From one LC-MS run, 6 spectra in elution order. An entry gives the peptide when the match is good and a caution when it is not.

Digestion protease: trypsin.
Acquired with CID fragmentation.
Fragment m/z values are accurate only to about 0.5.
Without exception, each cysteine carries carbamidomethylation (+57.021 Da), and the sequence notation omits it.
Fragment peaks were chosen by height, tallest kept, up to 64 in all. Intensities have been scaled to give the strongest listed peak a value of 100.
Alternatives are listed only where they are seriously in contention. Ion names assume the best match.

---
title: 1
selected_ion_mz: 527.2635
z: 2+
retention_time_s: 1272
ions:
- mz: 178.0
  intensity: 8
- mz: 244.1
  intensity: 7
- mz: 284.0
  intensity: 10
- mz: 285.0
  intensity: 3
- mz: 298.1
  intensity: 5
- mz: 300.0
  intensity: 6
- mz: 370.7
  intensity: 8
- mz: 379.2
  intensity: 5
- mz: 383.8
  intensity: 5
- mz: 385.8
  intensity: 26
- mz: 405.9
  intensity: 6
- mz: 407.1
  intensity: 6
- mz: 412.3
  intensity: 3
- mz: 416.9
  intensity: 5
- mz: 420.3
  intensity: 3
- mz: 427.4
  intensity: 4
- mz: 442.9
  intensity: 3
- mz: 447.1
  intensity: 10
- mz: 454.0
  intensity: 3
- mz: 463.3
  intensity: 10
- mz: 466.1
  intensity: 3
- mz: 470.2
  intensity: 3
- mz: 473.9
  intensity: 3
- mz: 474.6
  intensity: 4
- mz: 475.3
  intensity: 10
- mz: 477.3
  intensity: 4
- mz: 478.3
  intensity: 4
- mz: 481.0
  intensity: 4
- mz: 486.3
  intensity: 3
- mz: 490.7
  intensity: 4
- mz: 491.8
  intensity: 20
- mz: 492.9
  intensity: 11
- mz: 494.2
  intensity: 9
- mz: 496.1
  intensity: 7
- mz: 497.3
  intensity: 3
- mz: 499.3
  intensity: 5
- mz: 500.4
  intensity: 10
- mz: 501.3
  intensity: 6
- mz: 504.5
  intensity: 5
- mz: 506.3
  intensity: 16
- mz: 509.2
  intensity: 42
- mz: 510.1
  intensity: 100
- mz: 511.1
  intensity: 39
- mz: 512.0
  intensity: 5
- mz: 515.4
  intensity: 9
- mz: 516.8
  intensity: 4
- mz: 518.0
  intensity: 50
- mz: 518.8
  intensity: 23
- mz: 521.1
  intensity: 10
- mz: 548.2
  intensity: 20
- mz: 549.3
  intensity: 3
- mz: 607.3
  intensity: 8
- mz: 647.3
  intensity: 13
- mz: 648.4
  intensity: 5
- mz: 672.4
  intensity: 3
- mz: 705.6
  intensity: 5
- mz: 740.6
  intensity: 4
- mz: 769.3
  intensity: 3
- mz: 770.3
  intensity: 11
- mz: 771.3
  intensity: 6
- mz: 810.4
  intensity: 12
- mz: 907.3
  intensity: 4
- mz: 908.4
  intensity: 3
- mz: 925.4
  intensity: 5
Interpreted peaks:
- 447.1: y4
- 548.2: y5 +T
- 647.3: y6 +V
- 810.4: y7 +Y
- 925.4: y8 +D
- 463.3: y8²⁺
- 244.1: b3 +GAD
- 506.3: b5 +YV
- 607.3: b6 +T
- 907.3: b9 +TAQ
- 379.2: a4
- 518.0: p-H2O²⁺
- 549.3: y5 M+1
- 648.4: y6 M+1
Assignment: GADYVTTAQK
Match confidence: 0.85
Modified residues: none | Precursor error: -1.3 ppm

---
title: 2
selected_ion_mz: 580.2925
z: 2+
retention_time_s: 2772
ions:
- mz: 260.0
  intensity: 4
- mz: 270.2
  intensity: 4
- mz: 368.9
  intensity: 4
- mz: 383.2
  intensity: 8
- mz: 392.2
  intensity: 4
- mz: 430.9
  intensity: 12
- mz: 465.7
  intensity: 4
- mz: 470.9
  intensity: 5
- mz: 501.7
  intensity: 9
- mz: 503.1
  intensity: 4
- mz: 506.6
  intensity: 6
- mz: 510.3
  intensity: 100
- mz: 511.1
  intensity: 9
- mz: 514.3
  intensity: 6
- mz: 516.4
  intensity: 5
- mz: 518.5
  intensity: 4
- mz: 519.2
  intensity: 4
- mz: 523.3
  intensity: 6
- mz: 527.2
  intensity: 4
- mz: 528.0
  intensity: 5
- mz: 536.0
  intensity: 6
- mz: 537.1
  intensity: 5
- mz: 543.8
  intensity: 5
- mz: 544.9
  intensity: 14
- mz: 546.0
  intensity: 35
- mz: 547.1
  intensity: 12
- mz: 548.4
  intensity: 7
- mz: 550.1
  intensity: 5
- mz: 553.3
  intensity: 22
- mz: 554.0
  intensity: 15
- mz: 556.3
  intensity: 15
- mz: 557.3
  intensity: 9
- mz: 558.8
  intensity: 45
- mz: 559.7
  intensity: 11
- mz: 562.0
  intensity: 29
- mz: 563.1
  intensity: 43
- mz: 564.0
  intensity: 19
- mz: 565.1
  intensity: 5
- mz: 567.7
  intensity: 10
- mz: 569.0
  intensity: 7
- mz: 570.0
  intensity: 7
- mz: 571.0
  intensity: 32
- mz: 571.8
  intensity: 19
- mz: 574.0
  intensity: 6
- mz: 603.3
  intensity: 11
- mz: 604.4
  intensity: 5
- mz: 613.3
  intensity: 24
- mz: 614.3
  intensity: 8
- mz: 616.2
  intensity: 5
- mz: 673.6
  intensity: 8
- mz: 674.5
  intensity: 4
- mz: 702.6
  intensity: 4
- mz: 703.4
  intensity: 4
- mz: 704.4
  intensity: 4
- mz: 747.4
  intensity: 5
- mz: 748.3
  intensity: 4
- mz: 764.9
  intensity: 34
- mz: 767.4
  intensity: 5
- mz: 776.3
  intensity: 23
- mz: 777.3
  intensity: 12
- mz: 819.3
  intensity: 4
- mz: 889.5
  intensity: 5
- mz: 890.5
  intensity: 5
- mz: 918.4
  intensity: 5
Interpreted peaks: none made
Assignment: not identified

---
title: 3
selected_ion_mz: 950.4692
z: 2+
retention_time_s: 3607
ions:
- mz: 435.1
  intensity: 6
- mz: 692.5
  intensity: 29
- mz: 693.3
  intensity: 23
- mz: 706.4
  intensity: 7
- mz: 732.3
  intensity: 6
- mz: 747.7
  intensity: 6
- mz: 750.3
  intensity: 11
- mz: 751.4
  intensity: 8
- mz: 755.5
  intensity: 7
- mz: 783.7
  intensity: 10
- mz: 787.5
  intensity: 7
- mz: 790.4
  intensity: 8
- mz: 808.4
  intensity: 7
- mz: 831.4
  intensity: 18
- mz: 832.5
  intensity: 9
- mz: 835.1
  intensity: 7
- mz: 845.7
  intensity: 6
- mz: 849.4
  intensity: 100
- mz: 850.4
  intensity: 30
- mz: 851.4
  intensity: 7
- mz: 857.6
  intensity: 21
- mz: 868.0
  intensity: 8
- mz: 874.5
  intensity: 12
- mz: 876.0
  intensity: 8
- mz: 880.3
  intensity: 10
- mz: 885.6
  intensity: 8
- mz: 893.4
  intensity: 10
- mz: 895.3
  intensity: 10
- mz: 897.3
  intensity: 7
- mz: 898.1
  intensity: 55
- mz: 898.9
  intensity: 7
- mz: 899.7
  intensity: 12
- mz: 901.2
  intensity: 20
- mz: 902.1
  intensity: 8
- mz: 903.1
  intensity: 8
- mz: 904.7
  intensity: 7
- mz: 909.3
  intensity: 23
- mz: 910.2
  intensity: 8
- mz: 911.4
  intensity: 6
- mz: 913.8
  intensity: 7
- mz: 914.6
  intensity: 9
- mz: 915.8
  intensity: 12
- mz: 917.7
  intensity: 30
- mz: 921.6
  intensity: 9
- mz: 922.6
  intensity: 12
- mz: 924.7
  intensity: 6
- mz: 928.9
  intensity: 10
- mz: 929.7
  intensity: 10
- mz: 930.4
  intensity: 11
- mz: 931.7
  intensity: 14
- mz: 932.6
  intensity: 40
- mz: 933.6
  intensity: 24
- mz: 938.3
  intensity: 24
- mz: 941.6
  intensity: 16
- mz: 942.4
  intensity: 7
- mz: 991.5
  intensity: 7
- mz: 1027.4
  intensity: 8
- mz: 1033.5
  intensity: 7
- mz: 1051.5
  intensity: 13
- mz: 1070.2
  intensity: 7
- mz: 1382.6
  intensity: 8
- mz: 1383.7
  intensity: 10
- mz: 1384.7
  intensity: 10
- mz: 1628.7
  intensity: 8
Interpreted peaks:
- 931.7: y10
- 435.1: b4
- 1628.7: b17
- 755.5: y8-H2O
- 849.4: y17-H2O²⁺
- 880.3: b8-H2O
- 898.1: y18-H2O²⁺ or b8
- 941.6: p-H2O²⁺
Assignment: SPLHQSTFAASTSNGAAPR
Match confidence: 0.35
Competing matches: VVRYHMSQFYYGPRP (prob. 0.10)

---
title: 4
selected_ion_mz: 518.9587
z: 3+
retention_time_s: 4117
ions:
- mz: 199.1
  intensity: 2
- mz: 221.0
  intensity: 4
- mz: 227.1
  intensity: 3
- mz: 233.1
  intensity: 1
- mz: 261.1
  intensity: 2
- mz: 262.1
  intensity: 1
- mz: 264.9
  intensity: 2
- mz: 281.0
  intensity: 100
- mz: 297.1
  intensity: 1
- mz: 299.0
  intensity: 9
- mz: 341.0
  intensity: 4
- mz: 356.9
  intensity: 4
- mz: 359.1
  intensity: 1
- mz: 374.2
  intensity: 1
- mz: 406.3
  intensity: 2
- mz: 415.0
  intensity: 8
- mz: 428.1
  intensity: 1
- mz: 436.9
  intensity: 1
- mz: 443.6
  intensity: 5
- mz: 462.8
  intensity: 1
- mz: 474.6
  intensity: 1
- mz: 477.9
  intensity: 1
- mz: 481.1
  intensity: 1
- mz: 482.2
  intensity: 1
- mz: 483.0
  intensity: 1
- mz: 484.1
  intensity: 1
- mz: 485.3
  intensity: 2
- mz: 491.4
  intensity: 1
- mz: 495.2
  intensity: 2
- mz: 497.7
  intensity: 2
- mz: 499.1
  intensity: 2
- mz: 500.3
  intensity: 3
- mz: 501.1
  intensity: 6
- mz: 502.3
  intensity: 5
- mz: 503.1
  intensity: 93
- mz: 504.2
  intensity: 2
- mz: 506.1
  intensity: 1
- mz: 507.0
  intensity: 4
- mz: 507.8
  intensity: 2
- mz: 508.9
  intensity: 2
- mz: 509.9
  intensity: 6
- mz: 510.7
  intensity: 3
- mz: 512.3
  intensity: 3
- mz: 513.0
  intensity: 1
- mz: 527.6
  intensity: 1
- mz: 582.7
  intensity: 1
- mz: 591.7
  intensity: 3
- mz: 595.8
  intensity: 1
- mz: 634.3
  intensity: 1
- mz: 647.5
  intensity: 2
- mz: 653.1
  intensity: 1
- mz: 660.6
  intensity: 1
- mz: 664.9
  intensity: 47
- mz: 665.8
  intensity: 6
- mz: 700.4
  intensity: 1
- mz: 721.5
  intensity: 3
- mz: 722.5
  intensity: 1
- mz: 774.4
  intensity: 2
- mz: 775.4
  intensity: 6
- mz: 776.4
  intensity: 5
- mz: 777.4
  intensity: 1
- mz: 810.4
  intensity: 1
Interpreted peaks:
- 406.3: y7²⁺
- 664.9: y11²⁺
- 721.5: y12²⁺ +L
- 227.1: b2 +IL
- 199.1: a2
Assignment: ILFQELSEHLGIR
Match confidence: 0.95
Modified residues: none | Precursor error: -1.5 ppm

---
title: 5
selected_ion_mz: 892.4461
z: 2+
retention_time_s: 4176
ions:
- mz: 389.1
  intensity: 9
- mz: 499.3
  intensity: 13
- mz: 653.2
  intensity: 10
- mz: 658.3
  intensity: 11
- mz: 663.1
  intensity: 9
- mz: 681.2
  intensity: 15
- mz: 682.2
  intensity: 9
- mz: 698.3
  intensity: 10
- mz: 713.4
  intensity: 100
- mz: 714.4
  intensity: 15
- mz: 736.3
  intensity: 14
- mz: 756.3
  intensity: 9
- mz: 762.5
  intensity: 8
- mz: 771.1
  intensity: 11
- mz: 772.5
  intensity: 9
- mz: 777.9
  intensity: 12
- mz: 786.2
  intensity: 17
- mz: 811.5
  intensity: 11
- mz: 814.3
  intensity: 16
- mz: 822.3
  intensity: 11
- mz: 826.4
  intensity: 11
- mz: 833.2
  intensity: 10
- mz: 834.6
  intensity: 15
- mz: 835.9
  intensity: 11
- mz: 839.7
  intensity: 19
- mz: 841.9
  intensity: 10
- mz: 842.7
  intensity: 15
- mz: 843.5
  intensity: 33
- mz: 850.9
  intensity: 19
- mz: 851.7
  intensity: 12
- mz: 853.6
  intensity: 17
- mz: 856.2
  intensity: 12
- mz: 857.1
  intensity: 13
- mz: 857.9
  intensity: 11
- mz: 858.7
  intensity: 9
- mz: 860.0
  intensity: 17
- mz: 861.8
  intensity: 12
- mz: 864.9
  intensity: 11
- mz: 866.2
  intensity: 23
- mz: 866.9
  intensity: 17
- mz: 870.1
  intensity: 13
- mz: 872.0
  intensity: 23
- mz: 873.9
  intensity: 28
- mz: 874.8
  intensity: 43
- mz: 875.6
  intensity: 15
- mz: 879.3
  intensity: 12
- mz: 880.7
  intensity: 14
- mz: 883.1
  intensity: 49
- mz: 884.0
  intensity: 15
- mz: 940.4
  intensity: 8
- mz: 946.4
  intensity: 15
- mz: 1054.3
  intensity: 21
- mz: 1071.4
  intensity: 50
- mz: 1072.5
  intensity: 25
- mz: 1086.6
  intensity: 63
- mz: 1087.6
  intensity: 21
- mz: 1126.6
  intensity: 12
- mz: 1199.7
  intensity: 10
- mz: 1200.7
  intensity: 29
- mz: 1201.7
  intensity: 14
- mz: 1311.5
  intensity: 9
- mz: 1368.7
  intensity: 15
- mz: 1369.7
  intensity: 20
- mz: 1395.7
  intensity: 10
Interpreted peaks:
- 389.1: y3 +LEK
- 713.4: y6 +PQV
- 826.4: y7 +I
- 1086.6: y9 +PY
- 1200.7: y10 +N
- 698.3: b6
- 1071.4: b9 +PYI
- 1395.7: b12 +PQV
- 681.2: b6-NH3
- 940.4: b8-H2O
- 883.1: p-H2O²⁺
- 714.4: y6 M+1
- 1072.5: b9 M+1
- 1087.6: y9 M+1
- 1201.7: y10 M+1
Assignment: GESFYNPYIPQVLEK
Match confidence: 0.90
Modified residues: none | Precursor error: -2.9 ppm

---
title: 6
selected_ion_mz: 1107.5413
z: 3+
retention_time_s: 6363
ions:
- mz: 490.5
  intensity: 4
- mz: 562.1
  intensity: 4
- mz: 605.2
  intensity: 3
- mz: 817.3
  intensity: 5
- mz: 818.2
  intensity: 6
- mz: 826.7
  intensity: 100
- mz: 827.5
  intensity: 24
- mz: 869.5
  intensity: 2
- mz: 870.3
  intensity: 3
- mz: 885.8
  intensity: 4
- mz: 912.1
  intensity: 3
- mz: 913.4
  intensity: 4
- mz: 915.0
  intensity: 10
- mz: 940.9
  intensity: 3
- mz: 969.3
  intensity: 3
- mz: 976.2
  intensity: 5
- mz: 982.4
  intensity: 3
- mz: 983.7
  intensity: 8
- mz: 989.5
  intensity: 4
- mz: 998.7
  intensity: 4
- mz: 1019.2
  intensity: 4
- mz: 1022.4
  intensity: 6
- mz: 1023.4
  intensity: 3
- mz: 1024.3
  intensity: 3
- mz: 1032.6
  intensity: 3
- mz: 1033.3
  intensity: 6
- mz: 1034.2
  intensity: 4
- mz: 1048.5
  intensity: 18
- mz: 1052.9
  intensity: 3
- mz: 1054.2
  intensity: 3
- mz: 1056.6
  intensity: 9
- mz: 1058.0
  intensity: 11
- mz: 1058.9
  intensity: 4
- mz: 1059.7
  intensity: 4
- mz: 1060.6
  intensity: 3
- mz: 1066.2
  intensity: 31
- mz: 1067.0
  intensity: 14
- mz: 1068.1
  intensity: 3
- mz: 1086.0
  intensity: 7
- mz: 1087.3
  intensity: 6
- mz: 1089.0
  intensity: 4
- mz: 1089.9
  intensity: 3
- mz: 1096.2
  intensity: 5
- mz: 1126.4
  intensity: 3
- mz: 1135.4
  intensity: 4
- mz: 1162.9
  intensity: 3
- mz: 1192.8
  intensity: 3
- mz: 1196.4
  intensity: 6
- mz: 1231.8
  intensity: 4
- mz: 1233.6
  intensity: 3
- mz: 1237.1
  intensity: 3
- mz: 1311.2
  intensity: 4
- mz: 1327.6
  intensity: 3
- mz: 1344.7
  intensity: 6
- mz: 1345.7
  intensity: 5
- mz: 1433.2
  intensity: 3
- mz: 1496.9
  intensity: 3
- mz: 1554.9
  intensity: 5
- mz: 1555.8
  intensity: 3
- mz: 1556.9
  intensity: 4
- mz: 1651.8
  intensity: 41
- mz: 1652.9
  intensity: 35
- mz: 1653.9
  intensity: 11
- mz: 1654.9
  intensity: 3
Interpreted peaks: none made
Assignment: none found